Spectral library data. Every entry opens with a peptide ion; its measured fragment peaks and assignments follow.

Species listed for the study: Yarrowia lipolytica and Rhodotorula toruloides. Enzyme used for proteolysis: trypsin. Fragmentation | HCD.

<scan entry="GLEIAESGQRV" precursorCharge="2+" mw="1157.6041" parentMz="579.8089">
<mz_values>129.091 129.102 129.114 143.106 143.117 169.133 171.113 178.312 178.329 197.128 197.165 201.086 215.139 225.159 242.159 242.186 243.134 274.187 296.161 300.155 371.192 385.241 402.244 413.239 430.230 435.724 436.225 439.257 456.284 458.252 458.754 459.265 484.277 518.606 518.941 521.271 522.801 546.300 556.809 570.806 587.271 613.319 620.311 621.311 624.333 629.304 647.314 656.351 657.335 675.341 719.372 720.378 728.372 729.357 746.378 819.441 859.463 870.439 871.440 898.476 915.496 916.498 970.497 988.504</mz_values>
<intensity_values>0.03 0.97 0.02 0.02 0.39 0.04 0.31 0.02 0.03 0.07 0.04 0.02 0.08 0.02 0.02 0.20 0.06 0.04 0.03 0.41 0.08 0.03 0.02 0.06 0.02 0.04 0.10 0.02 0.05 0.10 0.26 0.15 0.05 0.02 0.02 0.02 0.08 0.37 0.03 0.03 0.02 0.02 0.02 0.03 0.02 0.02 0.02 0.02 0.04 0.49 0.04 0.05 0.02 0.02 0.89 0.03 0.42 0.09 0.28 0.02 0.32 1.00 0.03 0.19</intensity_values>
<ion>"" "" "imm(R)" "" "a2" "" "b2" "" "" "" "" "internal AE" "internal LE-CO" "" "" "" "internal LE" "y2" "" "b3" "" "a4" "y3" "b4" "" "" "" "" "a5" "" "" "y4" "b5" "" "" "b10++" "" "y5" "" "prec-H2O++" "" "b6" "" "" "" "" "" "" "y6-H2O" "y6" "" "" "y7-H2O" "y7-NH3" "y7" "" "y8" "" "" "" "" "" "y9-H2O" "y9"</ion>
</scan>
Probability correct: 99%

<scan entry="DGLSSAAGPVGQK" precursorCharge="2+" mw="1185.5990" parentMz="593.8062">
<mz_values>110.071 129.102 130.086 143.117 145.060 147.112 157.060 173.055 175.071 201.123 228.098 240.134 246.108 254.150 257.161 258.145 268.129 275.171 286.140 311.171 313.114 327.167 329.109 332.193 345.177 355.161 357.178 373.172 382.208 397.172 398.720 400.148 424.183 426.199 439.231 442.193 460.201 485.236 495.222 503.248 510.272 513.231 528.314 531.240 566.258 567.315 574.282 575.270 575.795 584.275 584.801 585.335 602.277 641.289 656.373 710.383 727.410 796.426 814.441 848.424 865.450 883.462 884.450 901.473</mz_values>
<intensity_values>0.02 0.04 0.02 0.02 0.02 0.05 0.02 0.08 0.02 0.04 0.04 0.04 0.02 0.02 0.02 0.16 0.02 0.02 0.26 0.02 0.02 0.02 0.03 0.22 0.02 0.09 0.02 0.11 0.02 0.02 0.02 0.02 0.03 0.03 0.02 0.04 0.02 0.02 0.06 0.02 0.02 0.07 0.16 0.03 0.02 0.02 0.02 0.02 0.03 0.04 0.07 0.58 0.03 0.02 0.61 0.02 0.40 0.02 0.59 0.02 0.06 0.05 0.03 1.00</intensity_values>
<ion>"" "y1-H2O" "y1-NH3" "" "a2" "y1" "internal SS-H2O" "b2" "internal SS" "internal LS" "internal SSA-H2O" "" "internal SSA" "internal GPV" "y2-H2O" "a3" "b3-H2O" "y2" "b3" "internal GPVG" "" "" "" "y3" "a4" "b4-H2O" "" "b4" "internal PVGQ" "" "y9-H2O++" "" "" "" "" "b5-H2O" "b5" "" "" "a6" "" "b6-H2O" "y5" "b6" "" "" "a7" "" "" "" "prec-H2O++" "y6" "b7" "b8-H2O" "y7" "y8-NH3" "y8" "y9-H2O" "y9" "" "" "y10-H2O" "y10-NH3" "y10"</ion>
</scan>
Probability correct: 99%

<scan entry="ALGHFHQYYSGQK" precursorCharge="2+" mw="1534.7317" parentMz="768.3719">
<mz_values>110.070 110.125 114.510 124.002 157.133 178.326 266.123 282.112 379.206 435.265 456.225 468.485 520.554 526.274 586.270 628.279 647.795 669.309 674.296 676.309 695.328 697.301 724.358 732.325 740.362 750.342 751.320 759.366 759.848 954.445 1010.464 1119.649 1157.517</mz_values>
<intensity_values>0.19 0.06 0.06 0.09 0.08 0.31 0.14 0.11 0.19 0.12 0.11 0.12 0.11 0.13 0.21 0.17 0.16 0.17 0.13 0.41 0.12 1.00 0.14 0.14 0.40 0.68 0.34 0.14 0.16 0.13 0.35 0.11 0.27</intensity_values>
<ion>"imm(H)" "" "" "" "a2" "" "" "" "b4" "" "" "" "" "b5" "" "" "y10++" "" "" "y11++" "b12++" "" "" "" "" "" "" "prec-H2O++" "prec-NH3++" "b8" "y8" "" "y9"</ion>
</scan>
Probability correct: 99%